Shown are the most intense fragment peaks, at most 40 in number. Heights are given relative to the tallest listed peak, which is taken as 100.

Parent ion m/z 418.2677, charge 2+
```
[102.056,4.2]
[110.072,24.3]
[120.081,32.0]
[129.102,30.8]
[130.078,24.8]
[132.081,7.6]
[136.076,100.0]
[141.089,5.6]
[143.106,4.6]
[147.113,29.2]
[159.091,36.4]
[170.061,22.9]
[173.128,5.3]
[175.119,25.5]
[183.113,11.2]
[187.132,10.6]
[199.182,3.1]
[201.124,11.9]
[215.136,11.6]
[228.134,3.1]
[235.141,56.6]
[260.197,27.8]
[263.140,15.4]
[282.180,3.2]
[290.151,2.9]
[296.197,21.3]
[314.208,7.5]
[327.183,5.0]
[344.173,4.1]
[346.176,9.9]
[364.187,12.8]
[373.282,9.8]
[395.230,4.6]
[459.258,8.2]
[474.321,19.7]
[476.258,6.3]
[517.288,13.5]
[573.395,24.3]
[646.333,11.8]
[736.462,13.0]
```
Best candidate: VYVTILK
Certainty: 99%
Other possibilities: n/a
Calculated monoisotopic mass: 834.5215 Da
Error: -0.8 ppm
Share of listed intensity explained: 57%
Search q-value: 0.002
Source protein: Aminopeptidase (NPEPPS, A0A8V0ZZ05)
Position in protein: 703-709
Residues whose order the peaks leave open: V3-T4
Labelled peaks: 136.076 [imm Y] | 235.141 [a2] | 129.102 [y1-H2O] | 147.113 [y1] | 260.197 [y2] | 573.395 [y5] | 296.197 [VTI-H2O internal] | 263.140 [b2] | 736.462 [y6] | 364.187 [YVT internal] | 201.124 [VT internal] | 183.113 [VT-H2O internal] | 346.176 [YVT-H2O internal] | 373.282 [y3] | 314.208 [VTI internal] | 173.128 [VT-CO internal]

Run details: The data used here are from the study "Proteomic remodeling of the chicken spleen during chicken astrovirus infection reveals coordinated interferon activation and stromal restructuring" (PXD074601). The material is from Gallus gallus. Spleen homogenized in SDS buffer, FASP digestion with trypsin/LysC after TCEP reduction and MMTS alkylation; nanoAcquity UPLC RP-18 160 min gradient, Q Exactive, data-dependent top-12 MS/MS, label-free quantification. Sample conditions: strain: specific-pathogen-free White Leghorn; material: spleen; time: 4 days post-infection. The sample was digested using trypsin. Acquisition instrument: Q Exactive.